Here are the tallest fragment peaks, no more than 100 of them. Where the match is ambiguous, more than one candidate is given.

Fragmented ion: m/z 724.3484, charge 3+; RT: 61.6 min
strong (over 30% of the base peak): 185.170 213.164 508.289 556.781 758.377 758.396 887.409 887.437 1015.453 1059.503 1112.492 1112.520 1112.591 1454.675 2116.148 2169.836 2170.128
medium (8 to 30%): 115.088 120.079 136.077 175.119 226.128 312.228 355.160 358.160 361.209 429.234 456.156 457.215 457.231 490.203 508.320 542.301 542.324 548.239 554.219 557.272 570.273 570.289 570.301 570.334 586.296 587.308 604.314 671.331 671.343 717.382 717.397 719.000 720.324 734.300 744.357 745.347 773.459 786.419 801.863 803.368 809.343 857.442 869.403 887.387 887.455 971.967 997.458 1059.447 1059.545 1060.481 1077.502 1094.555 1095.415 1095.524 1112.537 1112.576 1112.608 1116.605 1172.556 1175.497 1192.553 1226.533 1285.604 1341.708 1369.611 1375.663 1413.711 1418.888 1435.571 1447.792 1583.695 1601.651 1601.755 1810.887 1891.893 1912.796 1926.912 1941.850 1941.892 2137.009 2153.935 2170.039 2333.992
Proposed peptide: LVDEIFNNNPQESYFVSR
P(correct): 99%
Runners-up: nothing close
Mods: none | Theoretical neutral mass: 2170.0331 Da | Precursor mass error: -4.5 ppm | Cleavages seen: 10 of 17 | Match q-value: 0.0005 | Precursor neutral mass: 2170.023 Da | Residues the ladder does not order: L1-V2, D3-E4, P10-Q11, F15-S17
Fragment assignments: immonium F at 120.08 | immonium Y at 136.08 | y1 at 175.12 | b2 at 213.16 | int PQE at 355.16 | int DEI at 358.16 | a4 at 429.23 | b4 at 457.23 | int FNNN at 490.20 | y4 at 508.29 | y9^2 at 556.78 | y5 at 671.34 | b6 at 717.38 | y6 at 758.38 | y7-H2O at 869.40 | y7 at 887.44 | y8-H2O at 997.46 | b9 at 1059.50 | y9-NH3 at 1095.52 | y9 at 1112.54 | y12 at 1454.68 | y13-H2O at 1583.70 | y13 at 1601.76 | b16-H2O at 1891.89 | y16-NH3 at 1941.85

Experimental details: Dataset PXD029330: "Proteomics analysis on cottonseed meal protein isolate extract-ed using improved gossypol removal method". Sampled organism(s): Gossypium hirsutum. The sample: material: cottonseed meal protein isolate; treatment: gossypol removal (phosphoric acid in ethanol). Proteolytic enzyme: trypsin. Instrument used: TripleTOF 6600.